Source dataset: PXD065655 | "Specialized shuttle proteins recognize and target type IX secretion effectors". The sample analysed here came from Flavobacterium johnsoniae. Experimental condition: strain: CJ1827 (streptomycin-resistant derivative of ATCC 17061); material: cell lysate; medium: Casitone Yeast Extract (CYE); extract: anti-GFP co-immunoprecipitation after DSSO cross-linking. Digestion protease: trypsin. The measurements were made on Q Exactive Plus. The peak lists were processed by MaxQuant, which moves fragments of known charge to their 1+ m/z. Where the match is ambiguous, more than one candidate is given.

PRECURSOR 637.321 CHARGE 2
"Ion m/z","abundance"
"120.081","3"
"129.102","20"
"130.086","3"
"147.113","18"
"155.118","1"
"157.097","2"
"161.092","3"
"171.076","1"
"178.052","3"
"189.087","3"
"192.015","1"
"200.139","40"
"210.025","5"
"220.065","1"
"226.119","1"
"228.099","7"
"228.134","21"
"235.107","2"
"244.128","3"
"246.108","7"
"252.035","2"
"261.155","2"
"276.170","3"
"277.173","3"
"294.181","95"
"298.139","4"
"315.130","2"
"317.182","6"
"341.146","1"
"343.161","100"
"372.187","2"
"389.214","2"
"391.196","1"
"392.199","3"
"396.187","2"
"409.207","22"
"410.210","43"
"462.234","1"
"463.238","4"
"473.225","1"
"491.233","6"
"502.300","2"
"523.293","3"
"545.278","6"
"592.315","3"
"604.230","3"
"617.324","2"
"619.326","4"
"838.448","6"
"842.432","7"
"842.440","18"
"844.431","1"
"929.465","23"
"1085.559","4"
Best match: TSGVSPQDIQNK
Estimated confidence: 99%
Close rivals: -
Modified residues: none; Calculated mass: 1272.6310 Da; Explained intensity: 22%; Bonds covered: 9 of 11; Neutral mass: 1272.627 Da
Labelled peaks:
147.113: y1+
261.155: y2+
389.214: y3+
502.300: y4+
617.324: y5+
842.440: y7+
929.465: y8+
1085.559: y10+
189.087: b2+
246.108: b3+
129.102: y1-H2O+
130.086: y1-NH3+
244.128: y2-NH3+
372.187: y3-NH3+
171.076: b2-H2O+
228.099: b3-H2O+
161.092: a2+